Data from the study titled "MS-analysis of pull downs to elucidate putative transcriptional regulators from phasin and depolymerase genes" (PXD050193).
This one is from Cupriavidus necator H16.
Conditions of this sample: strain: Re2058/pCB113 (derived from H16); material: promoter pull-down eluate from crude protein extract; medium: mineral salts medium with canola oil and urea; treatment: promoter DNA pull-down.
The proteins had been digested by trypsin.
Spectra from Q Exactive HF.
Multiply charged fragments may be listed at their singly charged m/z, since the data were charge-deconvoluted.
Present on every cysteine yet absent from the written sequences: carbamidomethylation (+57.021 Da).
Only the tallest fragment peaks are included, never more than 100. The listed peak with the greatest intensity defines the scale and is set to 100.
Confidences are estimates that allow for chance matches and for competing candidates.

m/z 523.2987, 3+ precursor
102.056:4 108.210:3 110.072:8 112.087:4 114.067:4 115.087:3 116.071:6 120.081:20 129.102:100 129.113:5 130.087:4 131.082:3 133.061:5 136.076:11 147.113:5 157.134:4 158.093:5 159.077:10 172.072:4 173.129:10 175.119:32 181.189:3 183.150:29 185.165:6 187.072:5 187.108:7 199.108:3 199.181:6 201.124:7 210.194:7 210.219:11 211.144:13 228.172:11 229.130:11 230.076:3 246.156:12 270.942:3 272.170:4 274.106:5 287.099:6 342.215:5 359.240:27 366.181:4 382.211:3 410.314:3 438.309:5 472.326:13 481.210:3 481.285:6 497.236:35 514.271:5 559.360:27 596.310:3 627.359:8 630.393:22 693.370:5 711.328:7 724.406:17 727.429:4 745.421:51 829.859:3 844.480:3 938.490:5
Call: KVPIGNDVDASIIAR (prob. 99%)
Calculated monoisotopic mass: 1566.8730 Da
Intensity explained: 48%
Bonds covered: 10 of 14
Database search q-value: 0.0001
Protein: ATP-dependent zinc metalloprotease FtsH (ftsH, Q0K8Y5)
Protein positions: 339-353
Order taken from the database: K1-V2, P3-I4, G5-D7
Peak identities: 112.087 (immonium R-NH3) | 129.113 (immonium R) | 158.093 (y1-NH3) | 175.119 (y1) | 211.144 (b2-NH3) | 228.172 (b2) | 229.130 (y2-NH3) | 246.156 (y2) | 274.106 (internal DAS) | 287.099 (internal GND) | 342.215 (y3-NH3) | 359.240 (y3) | 382.211 (internal PIGN) | 410.314 (a4) | 438.309 (b4) | 472.326 (y4) | 497.236 (internal PIGND) | 559.360 (y5) | 630.393 (y6) | 724.406 (b7) | 745.421 (y7) | 844.480 (y8) | 938.490 (b9)